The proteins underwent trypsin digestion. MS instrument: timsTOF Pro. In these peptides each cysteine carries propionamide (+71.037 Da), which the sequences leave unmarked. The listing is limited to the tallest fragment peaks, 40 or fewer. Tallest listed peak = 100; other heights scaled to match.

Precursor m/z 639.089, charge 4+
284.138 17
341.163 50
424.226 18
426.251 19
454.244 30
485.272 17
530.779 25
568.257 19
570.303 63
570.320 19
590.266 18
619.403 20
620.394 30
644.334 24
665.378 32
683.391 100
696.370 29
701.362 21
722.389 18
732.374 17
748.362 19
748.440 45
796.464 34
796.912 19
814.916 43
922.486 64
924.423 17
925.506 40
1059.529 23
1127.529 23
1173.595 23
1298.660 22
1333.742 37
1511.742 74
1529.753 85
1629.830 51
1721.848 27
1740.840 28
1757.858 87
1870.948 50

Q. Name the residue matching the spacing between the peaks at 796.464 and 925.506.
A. It works out to 129.042, which fits glutamate (E) (residue mass 129.043).

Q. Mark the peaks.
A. 619.403 is y5, 748.440 is y6, 922.486 is y7, 1059.529 is y8, 1173.595 is y9, 1529.753 is y12, 814.916 is y13^2, 1757.858 is y14, 1870.948 is y15, 570.303 is b5, 683.391 is b6, 796.464 is b7, 925.506 is b8, 1511.742 is y12-H2O, 1740.840 is y14-NH3, 665.378 is b6-H2O, 284.138 is internal PW, 341.163 is internal PWG, 454.244 is internal PWGI, 696.370 is internal PWGIIE

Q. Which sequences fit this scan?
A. KTPWGIIEVENLNHCEFALLR (0.99)

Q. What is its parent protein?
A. Neuronal-specific septin-3 (SEPTIN3, Q9UH03), residues 281 to 301.